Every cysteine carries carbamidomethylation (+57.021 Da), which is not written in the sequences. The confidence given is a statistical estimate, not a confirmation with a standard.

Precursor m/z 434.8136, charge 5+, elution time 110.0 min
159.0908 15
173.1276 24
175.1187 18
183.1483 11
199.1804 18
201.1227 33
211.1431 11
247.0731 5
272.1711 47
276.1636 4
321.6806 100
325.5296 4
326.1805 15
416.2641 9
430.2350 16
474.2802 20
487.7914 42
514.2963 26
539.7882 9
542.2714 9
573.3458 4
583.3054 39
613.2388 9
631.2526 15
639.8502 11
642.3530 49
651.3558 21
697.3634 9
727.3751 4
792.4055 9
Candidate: WGSDTVMDLSTGKHIHETR [strong, 90%]
Modified residues: none
Mass error: +2.0 ppm
Share of listed intensity explained: 20%
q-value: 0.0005
From protein: Phosphomethylpyrimidine synthase (thiC, Q88DA5)
Species: Pseudomonas putida
Order not shown by the fragments: W1-M7, T11-K13, H14-I15, H16-E17
Matched peaks: 175.1187 is y1, 276.1636 is y2, 542.2714 is y4, 792.4055 is y6, 539.7882 is y9^2, 583.3054 is y10^2, 639.8502 is y11^2, 697.3634 is y12^2, 159.0908 is immonium W

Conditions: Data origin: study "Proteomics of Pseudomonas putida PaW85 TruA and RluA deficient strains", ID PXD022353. Species sampled: Pseudomonas putida KT2440. Sample details: strain: PaW85 (KT2440 isogenic); material: whole cells; genotype: wild type; medium: M9 glucose + casamino acids; time: mid-log phase. Proteins were digested with trypsin. For these measurements the instrument was LTQ Orbitrap XL.